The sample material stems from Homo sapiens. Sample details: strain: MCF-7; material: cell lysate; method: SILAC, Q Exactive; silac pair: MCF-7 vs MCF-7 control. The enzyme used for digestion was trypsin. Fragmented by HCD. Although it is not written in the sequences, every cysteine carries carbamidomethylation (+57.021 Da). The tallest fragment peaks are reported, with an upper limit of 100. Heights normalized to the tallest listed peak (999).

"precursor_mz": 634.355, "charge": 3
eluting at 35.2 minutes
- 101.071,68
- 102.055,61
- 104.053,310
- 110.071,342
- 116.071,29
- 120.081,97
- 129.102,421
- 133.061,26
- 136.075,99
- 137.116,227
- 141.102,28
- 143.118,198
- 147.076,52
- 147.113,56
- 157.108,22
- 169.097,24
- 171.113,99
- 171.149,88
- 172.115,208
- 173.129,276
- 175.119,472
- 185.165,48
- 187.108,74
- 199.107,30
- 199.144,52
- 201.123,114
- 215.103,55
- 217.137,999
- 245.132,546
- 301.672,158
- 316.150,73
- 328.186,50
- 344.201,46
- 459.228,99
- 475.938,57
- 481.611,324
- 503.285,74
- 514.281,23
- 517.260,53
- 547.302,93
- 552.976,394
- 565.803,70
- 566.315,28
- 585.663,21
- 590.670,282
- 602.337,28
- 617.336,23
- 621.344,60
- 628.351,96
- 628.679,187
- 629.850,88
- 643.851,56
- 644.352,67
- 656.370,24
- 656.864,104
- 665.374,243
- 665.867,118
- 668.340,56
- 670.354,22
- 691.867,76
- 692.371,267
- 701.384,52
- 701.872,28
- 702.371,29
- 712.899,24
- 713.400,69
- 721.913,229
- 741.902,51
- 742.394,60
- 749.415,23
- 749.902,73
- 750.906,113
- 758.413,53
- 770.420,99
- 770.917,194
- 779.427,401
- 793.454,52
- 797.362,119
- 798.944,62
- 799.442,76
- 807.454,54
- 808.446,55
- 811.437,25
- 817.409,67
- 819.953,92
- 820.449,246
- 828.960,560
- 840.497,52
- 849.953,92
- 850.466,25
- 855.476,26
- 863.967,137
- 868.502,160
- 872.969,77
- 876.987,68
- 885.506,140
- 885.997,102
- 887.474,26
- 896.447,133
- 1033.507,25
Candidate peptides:
1) MLVDLAKSRGVEAARER, firm
Elemental formula: C79H141N27O25S
Calculated monoisotopic mass: 1900.0313 Da
Species: Homo sapiens
Stretches of unproven order: S8-R9, G10-E12, A13-R15
Fragment assignments: 217.137 -> a2, 828.960 -> y15²⁺, 245.132 -> b2, 175.119 -> y1, 779.427 -> y14²⁺, 552.976 -> y15³⁺, 104.053 -> M immonium, 590.670 -> y16³⁺, 820.449 -> y15-NH3²⁺, 665.374 -> y12²⁺, 721.913 -> y13²⁺, 770.917 -> y14-NH3²⁺, 628.679 -> parent-NH3³⁺, 301.672 -> y5²⁺, 885.506 -> y16²⁺, 863.967 -> b16²⁺, 656.864 -> y12-NH3²⁺, 459.228 -> b4, 770.420 -> y14-H2O²⁺, 628.351 -> parent-H2O³⁺, 819.953 -> y15-H2O²⁺, 629.850 -> y11²⁺, 799.442 -> b15²⁺, 187.108 -> internal-VD-CO, 565.803 -> y10²⁺, 713.400 -> y13-NH3²⁺, 876.987 -> y16-NH3²⁺, 102.055 -> E immonium, 621.344 -> y11-NH3²⁺, 215.103 -> internal-VD, 328.186 -> internal-LVD, 344.201 -> b3, 602.337 -> y5, 887.474 -> y8, 656.370 -> y12-H2O²⁺, 157.108 -> y1-H2O